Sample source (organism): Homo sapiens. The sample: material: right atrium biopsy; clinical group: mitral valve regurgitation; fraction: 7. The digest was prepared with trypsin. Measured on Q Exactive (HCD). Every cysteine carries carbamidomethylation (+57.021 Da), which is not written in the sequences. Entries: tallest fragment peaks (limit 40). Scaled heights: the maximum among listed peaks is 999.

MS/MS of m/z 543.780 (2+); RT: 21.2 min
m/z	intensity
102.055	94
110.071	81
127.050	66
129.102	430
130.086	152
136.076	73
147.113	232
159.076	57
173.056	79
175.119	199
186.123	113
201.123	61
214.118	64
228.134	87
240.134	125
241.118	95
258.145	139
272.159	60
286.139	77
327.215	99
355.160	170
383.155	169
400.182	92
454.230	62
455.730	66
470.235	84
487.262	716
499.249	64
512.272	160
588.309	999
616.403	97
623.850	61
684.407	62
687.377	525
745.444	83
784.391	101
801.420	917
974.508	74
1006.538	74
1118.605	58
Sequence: N(deam)GINVTPSQR - 95%
Molecular formula: C44H75N15O17
Calculated monoisotopic mass: 1085.5465 Da
Intensity explained: 62%
Species: Homo sapiens
Measured neutral mass: 1085.545 Da
Residues the ladder does not order: N1-G2, P7-Q9
Annotation: 588.309 y5 | 801.420 y7 | 487.262 y4 | 687.377 y6 | 175.119 y1 | 383.155 b4-17 | 258.145 a3 | 186.123 int NV-28 | 400.182 b4 | 228.134 int IN | 470.235 y4-17 | 173.056 b2 | 286.139 b3 | 214.118 int NV | 499.249 b5 | 201.123 int VT